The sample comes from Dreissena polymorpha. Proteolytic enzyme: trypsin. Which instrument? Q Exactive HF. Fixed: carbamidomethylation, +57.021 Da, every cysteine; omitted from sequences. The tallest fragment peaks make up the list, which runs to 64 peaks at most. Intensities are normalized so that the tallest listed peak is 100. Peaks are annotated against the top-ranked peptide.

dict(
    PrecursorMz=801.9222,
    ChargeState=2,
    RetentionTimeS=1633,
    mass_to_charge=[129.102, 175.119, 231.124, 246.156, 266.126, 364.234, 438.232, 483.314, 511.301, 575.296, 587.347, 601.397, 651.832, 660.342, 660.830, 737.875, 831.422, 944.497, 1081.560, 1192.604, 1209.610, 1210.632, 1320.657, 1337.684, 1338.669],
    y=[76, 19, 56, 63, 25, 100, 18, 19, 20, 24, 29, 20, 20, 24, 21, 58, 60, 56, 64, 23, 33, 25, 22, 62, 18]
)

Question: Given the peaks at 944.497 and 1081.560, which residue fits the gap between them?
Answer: Gap of 137.063 observed, consistent with residue mass 137.059 for histidine (H).

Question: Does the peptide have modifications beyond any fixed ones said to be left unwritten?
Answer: No, nothing to report.

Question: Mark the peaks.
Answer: y1 at 175.119, y2 at 246.156, HQ internal at 266.126, y5 at 587.347, y11-H2O++ at 660.342, y11-NH3++ at 660.830, y12++ at 737.875, y7 at 831.422, y8 at 944.497, y9 at 1081.560, y10-NH3 at 1192.604, b10-H2O at 1210.632, y11-NH3 at 1320.657, y11 at 1337.684

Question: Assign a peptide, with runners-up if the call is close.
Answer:
* KHQQHIEDVLEAR, probability 0.99

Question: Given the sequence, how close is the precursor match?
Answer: Using the theoretical m/z of 801.9210, one obtains an error of +1.5 ppm.

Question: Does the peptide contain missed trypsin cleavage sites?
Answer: 1, C-terminal to K1.

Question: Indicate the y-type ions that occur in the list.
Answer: y1, y2, y5, y7, y8, y9, y11 and y12.